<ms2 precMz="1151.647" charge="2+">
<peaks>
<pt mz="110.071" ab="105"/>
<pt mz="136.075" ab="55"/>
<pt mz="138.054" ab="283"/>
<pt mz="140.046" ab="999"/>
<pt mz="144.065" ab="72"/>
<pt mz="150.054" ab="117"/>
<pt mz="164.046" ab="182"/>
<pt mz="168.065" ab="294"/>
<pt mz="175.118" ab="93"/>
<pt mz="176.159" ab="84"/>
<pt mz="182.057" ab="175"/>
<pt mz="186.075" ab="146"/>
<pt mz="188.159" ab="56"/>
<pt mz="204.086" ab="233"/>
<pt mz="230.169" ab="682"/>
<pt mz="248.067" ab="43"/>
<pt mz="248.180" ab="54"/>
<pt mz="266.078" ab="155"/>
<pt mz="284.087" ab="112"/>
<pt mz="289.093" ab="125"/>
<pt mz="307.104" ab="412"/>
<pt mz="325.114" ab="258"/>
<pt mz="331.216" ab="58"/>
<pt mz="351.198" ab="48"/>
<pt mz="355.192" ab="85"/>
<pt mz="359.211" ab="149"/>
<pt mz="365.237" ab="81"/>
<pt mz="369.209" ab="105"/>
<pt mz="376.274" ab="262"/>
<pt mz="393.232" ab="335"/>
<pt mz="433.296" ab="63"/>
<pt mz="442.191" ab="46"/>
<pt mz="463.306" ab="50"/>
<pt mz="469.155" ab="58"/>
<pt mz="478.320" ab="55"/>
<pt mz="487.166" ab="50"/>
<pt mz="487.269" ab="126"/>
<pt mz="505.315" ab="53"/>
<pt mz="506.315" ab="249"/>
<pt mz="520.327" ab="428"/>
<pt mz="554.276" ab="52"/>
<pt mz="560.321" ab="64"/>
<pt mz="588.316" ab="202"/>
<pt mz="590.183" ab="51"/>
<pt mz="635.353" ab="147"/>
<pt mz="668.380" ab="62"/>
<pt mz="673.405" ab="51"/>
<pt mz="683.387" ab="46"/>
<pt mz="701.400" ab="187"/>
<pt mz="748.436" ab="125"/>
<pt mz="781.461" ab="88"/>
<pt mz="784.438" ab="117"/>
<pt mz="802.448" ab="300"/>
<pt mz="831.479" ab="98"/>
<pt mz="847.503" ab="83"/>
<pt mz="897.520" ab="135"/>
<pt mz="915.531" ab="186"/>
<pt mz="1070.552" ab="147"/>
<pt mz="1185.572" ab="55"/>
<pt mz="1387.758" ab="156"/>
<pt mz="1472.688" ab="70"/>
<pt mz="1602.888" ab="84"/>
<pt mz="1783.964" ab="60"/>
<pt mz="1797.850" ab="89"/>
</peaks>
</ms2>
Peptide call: (+229.16)-EQTITLPTNEVVLDGSK(+229.16)
Certainty: 0.99
Modifications: a TMT 6/10/11-plex tag on the N-terminus and a TMT 6/10/11-plex tag on K17; Intensity explained: 37%; Bond coverage: 12 of 16; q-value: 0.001; Protein match: PKD/Chitinase domain-containing protein (NEMVEDRAFT_v1g99701, A7S0H0); Precursor neutral mass: 2301.279 Da; Stretches of unproven order: P7-V11
Explained peaks: 230.17 [intact tag]; 520.33 [y3]; 802.45 [b5]; 376.27 [y1]; 588.32 [b3]; 701.40 [b4]; 915.53 [b6]; 1387.76 [y11]; 359.21 [b1]; 635.35 [y4]; 897.52 [b6-H2O]; 487.27 [b2]; 748.44 [y5]; 784.44 [b5-H2O]; 847.50 [y6]; 560.32 [a3]; 331.22 [a1]; 673.41 [a4]; 463.31 [y2]; 442.19 [internal PTNE]; 683.39 [b4-H2O]

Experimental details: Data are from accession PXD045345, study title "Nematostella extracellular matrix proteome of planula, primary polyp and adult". organism=Nematostella vectensis. The proteins were cleaved with trypsin. Mass spectrometer: Q Exactive.